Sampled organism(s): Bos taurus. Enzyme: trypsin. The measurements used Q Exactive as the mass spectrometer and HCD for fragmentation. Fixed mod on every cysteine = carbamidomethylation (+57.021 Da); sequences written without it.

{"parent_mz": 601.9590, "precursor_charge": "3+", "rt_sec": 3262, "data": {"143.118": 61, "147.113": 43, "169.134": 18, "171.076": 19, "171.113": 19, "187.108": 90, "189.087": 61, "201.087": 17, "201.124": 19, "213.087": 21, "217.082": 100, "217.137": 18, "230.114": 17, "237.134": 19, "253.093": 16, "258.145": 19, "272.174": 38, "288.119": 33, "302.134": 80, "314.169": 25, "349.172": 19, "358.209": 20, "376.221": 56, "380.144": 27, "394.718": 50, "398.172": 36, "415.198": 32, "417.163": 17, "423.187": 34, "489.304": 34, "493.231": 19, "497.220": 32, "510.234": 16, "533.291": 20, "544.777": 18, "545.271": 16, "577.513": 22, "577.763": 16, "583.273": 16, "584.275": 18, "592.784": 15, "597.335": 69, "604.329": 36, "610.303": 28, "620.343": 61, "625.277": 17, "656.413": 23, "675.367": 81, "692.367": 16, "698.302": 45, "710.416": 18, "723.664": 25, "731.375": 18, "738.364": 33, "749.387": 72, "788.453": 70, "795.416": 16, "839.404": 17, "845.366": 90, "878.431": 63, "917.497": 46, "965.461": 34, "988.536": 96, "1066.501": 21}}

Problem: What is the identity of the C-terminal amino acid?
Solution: Residue: lysine (K).

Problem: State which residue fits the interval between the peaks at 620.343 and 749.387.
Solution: The gap comes to 129.044. The residue that fits is glutamate (E), residue mass 129.043.

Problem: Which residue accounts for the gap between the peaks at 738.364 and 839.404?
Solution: gap=101.040; residue=threonine (T); residue mass=101.048

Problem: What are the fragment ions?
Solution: 147.113: y1, 217.137: a2, 258.145: y2-NH3, 358.209: y3-H2O, 376.221: y3, 489.304: y4, 497.220: b4, 610.303: b5, 620.343: y5, 731.375: y6-H2O, 738.364: b6, 749.387: y6, 839.404: b7, 878.431: y7, 965.461: y8, 1066.501: y9

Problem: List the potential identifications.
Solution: IMHDIQTSEEMLTQK, probability 99%
Apparently also in the isolation window: SEAELAAALSDK (2+), giving 217.082: b2, 288.119: b3, 349.172: y3, 417.163: b4, 533.291: y5, 604.329: y6, 675.367: y7, 788.453: y8, 917.497: y9, 988.536: y10